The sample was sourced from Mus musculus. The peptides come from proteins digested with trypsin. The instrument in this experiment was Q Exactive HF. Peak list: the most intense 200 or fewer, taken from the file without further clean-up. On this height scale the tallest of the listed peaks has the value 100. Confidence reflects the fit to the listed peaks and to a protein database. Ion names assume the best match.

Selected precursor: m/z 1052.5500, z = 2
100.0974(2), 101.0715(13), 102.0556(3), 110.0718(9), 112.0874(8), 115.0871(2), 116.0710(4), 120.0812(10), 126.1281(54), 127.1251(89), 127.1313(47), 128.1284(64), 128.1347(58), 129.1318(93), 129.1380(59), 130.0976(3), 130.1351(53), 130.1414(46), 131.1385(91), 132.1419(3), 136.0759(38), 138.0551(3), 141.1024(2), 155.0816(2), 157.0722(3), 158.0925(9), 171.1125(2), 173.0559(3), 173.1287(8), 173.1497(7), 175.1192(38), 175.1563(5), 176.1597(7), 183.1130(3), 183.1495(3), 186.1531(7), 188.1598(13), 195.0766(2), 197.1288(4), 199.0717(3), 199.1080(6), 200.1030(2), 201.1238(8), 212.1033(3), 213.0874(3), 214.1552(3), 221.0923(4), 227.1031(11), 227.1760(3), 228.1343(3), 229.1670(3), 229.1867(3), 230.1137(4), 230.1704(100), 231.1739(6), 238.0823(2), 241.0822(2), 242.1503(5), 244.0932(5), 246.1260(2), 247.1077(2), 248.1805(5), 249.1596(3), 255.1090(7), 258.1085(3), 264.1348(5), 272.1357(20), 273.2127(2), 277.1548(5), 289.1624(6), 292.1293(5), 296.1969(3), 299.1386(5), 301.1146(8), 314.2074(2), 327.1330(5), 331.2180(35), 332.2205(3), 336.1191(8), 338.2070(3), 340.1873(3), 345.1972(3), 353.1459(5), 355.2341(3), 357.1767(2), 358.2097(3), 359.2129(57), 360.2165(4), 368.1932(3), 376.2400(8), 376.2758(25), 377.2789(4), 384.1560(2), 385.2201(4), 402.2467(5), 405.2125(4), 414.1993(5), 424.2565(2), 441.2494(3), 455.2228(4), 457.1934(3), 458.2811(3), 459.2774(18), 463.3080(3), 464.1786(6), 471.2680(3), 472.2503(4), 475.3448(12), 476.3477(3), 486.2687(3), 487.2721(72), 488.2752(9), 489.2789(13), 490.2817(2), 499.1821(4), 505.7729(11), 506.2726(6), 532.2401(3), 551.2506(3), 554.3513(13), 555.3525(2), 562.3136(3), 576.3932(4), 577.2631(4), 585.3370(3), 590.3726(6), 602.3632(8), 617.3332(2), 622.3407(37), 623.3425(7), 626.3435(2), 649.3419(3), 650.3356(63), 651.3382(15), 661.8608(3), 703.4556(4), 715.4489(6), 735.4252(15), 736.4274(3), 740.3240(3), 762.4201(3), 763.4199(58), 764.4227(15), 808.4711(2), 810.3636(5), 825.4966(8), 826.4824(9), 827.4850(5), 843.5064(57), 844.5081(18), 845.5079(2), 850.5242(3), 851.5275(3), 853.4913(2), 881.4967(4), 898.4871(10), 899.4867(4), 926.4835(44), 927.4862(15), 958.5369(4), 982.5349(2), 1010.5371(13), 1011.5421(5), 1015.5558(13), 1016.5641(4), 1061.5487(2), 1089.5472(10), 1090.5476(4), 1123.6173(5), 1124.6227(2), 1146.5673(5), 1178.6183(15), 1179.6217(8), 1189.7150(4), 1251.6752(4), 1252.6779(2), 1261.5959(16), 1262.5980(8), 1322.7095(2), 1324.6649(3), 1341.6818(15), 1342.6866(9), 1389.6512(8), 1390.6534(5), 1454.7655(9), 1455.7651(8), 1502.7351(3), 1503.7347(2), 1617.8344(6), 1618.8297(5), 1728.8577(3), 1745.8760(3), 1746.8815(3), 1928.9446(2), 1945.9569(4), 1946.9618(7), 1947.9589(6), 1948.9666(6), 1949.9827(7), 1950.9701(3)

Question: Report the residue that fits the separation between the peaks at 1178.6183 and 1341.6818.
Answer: gap=163.0635; residue=tyrosine (Y); residue mass=163.0633

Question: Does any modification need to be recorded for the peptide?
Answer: Yes, list a TMT 6/10/11-plex tag on the N-terminus.

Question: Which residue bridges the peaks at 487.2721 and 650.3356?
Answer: The gap is 163.0635, which matches tyrosine (Y), residue mass 163.0633.

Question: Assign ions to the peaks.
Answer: 175.1192 (y1 +R), 289.1624 (y2 +N), 402.2467 (y3 +L), 489.2789 (y4 +S), 602.3632 (y5 +L), 715.4489 (y6 +L), 843.5064 (y7 +Q), 958.5369 (y8 +D), 1015.5558 (y9 +G), 1178.6183 (y10 +Y), 1341.6818 (y11 +Y), 1454.7655 (y12 +L), 1617.8344 (y13 +Y), 1745.8760 (y14 +Q), 359.2129 (b1 +[+229.1629]-E), 487.2721 (b2 +Q), 650.3356 (b3 +Y), 763.4199 (b4 +L), 926.4835 (b5 +Y), 1089.5472 (b6 +Y), 1146.5673 (b7 +G), 1261.5959 (b8 +D), 1389.6512 (b9 +Q), 1502.7351 (b10 +L), 158.0925 (y1-NH3), 272.1357 (y2-NH3), 385.2201 (y3-NH3), 471.2680 (y4-H2O), 472.2503 (y4-NH3), 585.3370 (y5-NH3), 825.4966 (y7-H2O), 826.4824 (y7-NH3), 1324.6649 (y11-NH3), 1728.8577 (y14-NH3), 331.2180 (a1), 459.2774 (a2), 622.3407 (a3), 735.4252 (a4), 898.4871 (a5), 1061.5487 (a6), 173.0559 (internal-GD), 173.1287 (internal-LS-CO), 183.1130 (internal-LS-H2O), 201.1238 (internal-LS), 214.1552 (internal-QL-CO), 221.0923 (internal-YG), 227.1760 (internal-LL), 228.1343 (internal-LN), 242.1503 (internal-QL), 244.0932 (internal-DQ), 249.1596 (internal-YL-CO), 264.1348 (internal-QY-CO), 277.1548 (internal-YL), 292.1293 (internal-QY), 296.1969 (internal-LLS-H2O), 299.1386 (internal-YY-CO), 301.1146 (internal-GDQ), 314.2074 (internal-LLS), 327.1330 (internal-YY), 336.1191 (internal-YGD), 355.2341 (internal-QLL), 357.1767 (internal-DQL), 384.1560 (internal-YYG), 405.2125 (internal-QYL), 414.1993 (internal-GDQL), 464.1786 (internal-YGDQ), 499.1821 (internal-YYGD), 101.0715 (Imm-Q), 102.0556 (Imm-E), 112.0874 (Imm-R-NH3), 136.0759 (Imm-Y), 230.1704 (tag ion), 126.1281 (reporter), 127.1251 (reporter), 127.1313 (reporter), 128.1284 (reporter), 128.1347 (reporter), 129.1318 (reporter), 129.1380 (reporter), 130.1351 (reporter), 130.1414 (reporter), 131.1385 (reporter), 132.1419 (reporter 13C), 231.1739 (tag ion 13C), 332.2205 (a1 13C), 360.2165 (b1 13C), 488.2752 (b2 13C), 490.2817 (y4 13C), 623.3425 (a3 13C), 651.3382 (b3 13C), 736.4274 (a4 13C), 764.4227 (b4 13C), 827.4850 (y7-NH3 13C), 844.5081 (y7 13C), 845.5079 (y7 13C2), 899.4867 (a5 13C), 927.4862 (b5 13C), 1016.5641 (y9 13C), 1090.5476 (b6 13C), 1179.6217 (y10 13C), 1262.5980 (b8 13C), 1342.6866 (y11 13C), 1390.6534 (b9 13C), 1455.7651 (y12 13C), 1503.7347 (b10 13C), 1618.8297 (y13 13C), 1746.8815 (y14 13C)

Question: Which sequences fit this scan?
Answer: [+229.1629]-EQYLYYGDQLLSLNR - 0.99

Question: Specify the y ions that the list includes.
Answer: y1, y2, y3, y4, y5, y6, y7, y8, y9, y10, y11, y12, y13 and y14.

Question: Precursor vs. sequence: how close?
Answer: That is an error of +0.7 ppm, since the calculated m/z is 1052.5493.

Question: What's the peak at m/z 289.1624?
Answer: The ion y2 gives the peak at m/z 289.1624; it corresponds to the last 2 residues (NR), charge 1+.

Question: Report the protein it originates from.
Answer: Tryptase beta-2 (Tpsb2, P21845), residues 93 to 107.